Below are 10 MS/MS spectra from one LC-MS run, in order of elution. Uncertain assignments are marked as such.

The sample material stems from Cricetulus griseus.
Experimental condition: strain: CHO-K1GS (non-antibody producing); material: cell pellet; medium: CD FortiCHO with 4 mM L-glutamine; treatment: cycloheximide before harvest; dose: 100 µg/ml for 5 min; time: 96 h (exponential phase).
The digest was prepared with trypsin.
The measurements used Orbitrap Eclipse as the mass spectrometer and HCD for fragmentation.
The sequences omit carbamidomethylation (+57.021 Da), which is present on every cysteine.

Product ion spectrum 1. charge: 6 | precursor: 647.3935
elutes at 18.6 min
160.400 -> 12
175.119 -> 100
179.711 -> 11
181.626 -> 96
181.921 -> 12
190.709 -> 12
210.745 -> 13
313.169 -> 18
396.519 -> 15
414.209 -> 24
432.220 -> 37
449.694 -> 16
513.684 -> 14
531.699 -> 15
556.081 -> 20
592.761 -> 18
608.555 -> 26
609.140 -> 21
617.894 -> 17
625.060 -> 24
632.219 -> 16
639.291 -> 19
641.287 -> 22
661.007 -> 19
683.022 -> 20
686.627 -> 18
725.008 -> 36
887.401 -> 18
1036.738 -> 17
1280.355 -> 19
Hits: unknown

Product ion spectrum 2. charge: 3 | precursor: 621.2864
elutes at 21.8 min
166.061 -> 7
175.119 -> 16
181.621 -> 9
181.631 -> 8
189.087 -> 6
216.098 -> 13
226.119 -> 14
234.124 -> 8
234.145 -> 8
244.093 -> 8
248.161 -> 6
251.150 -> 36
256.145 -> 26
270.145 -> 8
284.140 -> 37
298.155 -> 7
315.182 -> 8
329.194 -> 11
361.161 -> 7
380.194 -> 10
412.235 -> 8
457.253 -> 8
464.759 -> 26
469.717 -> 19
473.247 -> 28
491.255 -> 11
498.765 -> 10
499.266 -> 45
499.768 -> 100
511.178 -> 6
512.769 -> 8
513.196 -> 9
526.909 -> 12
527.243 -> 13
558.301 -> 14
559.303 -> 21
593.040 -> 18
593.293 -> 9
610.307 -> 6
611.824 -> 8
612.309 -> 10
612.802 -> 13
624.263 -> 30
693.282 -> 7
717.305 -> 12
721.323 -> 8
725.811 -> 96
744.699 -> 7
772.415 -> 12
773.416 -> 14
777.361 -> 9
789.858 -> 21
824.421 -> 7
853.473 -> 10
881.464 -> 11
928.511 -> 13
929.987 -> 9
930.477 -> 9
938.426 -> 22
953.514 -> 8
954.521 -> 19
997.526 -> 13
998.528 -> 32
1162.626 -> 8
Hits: no peptide assigned

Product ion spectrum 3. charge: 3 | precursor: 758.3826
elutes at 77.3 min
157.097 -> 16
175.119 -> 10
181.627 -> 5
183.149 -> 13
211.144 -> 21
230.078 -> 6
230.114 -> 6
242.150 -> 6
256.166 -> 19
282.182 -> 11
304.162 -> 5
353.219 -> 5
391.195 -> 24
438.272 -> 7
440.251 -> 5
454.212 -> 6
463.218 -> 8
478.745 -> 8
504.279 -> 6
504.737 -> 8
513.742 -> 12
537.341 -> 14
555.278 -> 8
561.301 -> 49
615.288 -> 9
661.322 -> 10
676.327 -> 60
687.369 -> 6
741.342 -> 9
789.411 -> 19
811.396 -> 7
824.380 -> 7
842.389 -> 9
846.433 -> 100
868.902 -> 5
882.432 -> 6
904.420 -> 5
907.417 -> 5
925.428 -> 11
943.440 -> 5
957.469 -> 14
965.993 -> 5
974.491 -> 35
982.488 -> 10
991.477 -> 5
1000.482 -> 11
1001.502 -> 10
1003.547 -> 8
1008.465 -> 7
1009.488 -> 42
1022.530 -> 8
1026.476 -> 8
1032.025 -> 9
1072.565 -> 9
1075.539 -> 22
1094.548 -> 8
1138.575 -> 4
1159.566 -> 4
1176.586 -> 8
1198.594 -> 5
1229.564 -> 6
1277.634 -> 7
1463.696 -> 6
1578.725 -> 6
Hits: unidentified

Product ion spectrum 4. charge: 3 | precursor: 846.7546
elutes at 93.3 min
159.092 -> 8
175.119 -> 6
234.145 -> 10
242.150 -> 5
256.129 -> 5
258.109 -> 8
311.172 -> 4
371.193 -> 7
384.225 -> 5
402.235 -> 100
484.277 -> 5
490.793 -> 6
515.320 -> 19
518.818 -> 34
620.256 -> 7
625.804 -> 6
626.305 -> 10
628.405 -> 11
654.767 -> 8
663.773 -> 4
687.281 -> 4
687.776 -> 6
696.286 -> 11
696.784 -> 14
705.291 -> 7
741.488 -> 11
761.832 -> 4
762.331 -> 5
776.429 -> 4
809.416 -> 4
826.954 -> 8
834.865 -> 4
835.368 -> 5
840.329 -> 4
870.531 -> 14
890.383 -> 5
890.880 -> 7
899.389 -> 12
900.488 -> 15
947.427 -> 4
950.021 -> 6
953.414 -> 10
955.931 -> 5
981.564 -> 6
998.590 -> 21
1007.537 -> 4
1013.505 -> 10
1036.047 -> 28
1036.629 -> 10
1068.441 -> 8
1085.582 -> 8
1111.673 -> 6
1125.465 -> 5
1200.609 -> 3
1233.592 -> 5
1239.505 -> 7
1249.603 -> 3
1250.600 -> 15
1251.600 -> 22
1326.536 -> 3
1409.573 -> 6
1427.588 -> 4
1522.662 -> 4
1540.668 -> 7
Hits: unidentified

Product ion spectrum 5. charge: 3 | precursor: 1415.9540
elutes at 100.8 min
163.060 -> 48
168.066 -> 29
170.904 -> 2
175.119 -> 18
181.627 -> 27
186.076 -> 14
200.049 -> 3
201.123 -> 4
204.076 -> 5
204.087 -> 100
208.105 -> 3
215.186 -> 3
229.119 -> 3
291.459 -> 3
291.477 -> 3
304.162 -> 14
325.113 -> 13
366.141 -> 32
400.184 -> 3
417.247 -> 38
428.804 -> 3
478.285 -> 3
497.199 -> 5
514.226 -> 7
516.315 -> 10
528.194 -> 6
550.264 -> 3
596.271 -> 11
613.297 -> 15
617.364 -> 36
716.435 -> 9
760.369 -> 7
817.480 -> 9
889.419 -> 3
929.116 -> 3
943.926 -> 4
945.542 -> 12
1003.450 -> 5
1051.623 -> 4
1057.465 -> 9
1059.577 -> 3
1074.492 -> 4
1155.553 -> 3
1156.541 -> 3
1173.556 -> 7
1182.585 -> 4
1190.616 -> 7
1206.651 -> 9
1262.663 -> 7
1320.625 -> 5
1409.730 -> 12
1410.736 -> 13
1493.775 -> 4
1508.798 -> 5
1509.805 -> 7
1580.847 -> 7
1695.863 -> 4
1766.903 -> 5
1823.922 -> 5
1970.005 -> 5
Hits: unidentified

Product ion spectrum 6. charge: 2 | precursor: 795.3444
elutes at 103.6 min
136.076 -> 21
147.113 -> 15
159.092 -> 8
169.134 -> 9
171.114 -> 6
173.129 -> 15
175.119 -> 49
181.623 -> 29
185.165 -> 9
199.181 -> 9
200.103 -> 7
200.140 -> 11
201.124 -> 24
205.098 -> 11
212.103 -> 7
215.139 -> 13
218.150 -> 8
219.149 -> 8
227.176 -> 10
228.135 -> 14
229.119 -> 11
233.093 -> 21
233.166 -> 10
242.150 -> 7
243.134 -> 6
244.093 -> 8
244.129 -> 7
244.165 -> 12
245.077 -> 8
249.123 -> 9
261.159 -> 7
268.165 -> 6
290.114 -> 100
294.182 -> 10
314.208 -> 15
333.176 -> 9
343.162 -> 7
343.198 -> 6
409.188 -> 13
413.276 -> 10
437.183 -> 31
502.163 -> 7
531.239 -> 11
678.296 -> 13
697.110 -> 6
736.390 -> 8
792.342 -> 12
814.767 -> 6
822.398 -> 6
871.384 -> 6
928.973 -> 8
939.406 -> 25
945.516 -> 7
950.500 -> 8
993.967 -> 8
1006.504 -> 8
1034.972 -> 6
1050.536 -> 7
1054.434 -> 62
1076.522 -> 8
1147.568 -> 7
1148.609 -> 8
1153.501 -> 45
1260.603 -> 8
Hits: unassigned

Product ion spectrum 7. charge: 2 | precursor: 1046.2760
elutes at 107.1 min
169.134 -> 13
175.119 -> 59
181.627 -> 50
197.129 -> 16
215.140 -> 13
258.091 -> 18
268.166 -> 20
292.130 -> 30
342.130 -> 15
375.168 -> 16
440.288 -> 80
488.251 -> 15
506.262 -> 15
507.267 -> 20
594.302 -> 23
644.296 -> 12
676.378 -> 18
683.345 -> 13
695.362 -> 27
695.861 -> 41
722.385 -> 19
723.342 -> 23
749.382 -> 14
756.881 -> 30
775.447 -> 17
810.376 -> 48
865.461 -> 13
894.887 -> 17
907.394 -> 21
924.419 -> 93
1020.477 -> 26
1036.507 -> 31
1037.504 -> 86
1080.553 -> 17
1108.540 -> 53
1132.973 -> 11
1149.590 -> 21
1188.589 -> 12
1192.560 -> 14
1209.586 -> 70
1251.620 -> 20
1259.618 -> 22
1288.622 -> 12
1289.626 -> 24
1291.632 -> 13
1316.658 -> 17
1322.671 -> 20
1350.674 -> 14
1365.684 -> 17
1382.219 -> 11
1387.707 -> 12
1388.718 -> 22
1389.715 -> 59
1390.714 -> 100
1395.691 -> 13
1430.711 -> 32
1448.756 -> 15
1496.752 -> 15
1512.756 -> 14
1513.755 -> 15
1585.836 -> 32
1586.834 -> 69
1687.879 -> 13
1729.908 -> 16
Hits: not identified

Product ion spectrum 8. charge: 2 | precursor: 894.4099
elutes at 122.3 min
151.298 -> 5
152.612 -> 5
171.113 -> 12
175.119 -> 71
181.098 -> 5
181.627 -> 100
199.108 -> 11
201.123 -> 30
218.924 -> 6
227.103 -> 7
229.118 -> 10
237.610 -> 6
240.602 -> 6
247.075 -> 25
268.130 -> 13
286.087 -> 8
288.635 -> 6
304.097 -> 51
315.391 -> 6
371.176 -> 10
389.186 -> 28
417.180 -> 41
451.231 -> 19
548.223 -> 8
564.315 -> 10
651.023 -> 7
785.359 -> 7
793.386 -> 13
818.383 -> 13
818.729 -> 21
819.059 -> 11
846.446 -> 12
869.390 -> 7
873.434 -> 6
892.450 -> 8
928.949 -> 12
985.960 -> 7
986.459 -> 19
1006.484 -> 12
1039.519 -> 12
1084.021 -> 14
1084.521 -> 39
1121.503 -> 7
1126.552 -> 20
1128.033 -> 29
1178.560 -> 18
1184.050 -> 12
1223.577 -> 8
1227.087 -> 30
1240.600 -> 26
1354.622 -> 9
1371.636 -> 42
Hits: unidentified

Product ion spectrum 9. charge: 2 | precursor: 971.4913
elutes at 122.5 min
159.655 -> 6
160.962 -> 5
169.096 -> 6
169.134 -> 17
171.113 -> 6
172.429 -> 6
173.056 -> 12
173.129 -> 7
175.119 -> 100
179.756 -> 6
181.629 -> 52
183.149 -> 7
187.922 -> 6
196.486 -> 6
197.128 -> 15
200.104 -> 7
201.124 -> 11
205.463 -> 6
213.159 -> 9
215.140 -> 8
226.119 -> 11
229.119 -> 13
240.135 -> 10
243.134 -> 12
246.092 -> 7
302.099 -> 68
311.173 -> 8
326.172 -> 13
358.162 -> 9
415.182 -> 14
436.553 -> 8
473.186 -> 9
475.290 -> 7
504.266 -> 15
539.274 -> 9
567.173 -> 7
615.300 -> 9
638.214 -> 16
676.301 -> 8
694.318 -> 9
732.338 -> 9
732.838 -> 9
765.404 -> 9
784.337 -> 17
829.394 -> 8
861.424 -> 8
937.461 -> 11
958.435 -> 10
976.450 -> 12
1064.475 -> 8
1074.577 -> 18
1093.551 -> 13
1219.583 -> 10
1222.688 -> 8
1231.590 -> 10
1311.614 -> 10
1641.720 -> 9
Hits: no reliable match

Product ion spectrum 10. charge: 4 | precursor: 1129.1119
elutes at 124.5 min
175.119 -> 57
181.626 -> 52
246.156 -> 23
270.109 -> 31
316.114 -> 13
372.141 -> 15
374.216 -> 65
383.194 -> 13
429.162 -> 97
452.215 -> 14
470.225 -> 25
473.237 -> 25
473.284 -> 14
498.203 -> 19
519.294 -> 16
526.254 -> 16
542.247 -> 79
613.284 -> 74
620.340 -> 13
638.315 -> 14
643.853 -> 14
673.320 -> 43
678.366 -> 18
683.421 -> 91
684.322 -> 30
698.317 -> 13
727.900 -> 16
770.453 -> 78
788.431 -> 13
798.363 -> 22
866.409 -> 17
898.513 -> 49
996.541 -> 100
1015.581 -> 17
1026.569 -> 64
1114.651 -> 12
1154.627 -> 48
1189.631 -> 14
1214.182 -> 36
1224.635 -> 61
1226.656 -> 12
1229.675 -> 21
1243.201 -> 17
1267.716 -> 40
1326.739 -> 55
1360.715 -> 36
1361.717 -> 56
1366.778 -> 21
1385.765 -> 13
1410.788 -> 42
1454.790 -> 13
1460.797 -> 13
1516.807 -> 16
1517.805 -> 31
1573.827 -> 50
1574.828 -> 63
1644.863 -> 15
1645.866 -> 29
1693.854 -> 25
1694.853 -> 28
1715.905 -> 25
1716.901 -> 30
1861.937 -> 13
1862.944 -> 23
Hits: unknown